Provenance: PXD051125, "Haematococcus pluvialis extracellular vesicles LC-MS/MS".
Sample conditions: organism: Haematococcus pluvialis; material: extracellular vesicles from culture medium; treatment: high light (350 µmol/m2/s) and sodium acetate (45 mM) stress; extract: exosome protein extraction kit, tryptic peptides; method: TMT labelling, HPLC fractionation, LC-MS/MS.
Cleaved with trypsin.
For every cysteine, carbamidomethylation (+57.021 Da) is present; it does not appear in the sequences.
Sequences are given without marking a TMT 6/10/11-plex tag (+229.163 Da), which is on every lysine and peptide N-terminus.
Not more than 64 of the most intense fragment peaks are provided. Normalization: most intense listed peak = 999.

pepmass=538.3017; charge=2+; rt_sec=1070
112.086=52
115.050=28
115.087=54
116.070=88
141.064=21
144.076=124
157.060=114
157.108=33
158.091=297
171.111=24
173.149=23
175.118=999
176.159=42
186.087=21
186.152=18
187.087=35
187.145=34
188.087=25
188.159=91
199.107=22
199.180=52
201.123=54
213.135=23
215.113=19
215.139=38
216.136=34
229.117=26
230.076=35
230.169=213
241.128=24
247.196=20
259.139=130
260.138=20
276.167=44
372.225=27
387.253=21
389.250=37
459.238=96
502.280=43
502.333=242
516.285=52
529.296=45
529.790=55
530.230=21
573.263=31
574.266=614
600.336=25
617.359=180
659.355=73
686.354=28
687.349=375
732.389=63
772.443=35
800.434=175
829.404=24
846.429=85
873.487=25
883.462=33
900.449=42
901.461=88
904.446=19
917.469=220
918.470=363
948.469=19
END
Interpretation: NDDLLTR [80%]; NDDIITR [15%]
Precursor neutral mass: 1074.589 Da
Interpreted peaks for the leading candidate:
- 175.118: y1
- 276.167: y2
- 389.250: y3
- 502.333: y4
- 617.359: y5
- 732.389: y6
- 459.238: b2
- 574.266: b3
- 687.349: b4
- 800.434: b5
- 157.108: y1-H2O
- 158.091: y1-NH3
- 259.139: y2-NH3
- 372.225: y3-NH3
- 600.336: y5-NH3
- 883.462: b6-H2O
- 659.355: a4
- 772.443: a5
- 529.296: precursor-H2O²⁺
- 529.790: precursor-NH3²⁺
- 187.145: internal LT-CO
- 201.123: internal DL-CO
- 215.139: internal LT
- 229.117: internal DL
- 112.086: imm(R-NH3)
- 230.169: cleaved tag